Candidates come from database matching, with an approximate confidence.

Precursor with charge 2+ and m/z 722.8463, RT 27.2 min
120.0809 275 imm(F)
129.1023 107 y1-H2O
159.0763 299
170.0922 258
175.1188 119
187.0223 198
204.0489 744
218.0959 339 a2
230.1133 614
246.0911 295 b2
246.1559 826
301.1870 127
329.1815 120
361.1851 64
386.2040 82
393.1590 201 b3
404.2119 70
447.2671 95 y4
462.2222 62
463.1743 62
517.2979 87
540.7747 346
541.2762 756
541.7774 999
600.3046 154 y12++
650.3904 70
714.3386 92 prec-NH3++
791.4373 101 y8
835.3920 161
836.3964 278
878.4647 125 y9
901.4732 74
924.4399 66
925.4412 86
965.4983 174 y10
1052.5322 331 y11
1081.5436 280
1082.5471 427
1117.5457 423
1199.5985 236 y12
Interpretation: NMFSSSGTSVSGRK (90%)
Error: +0.3 ppm
Share of listed intensity explained: 25%
Cleavages seen: 6 of 13
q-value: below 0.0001
From protein: Nuclear pore complex protein Nup153 (Nup153, E9Q3G8)
Location: 1440-1453
Organism: Mus musculus

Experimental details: Organism of origin: Mus musculus. Recorded for this sample: material: nuclear extract; extract: GFP-trap immunoprecipitate. The digestion used trypsin. MS2 spectra: HCD, acquired on Q Exactive HF-X.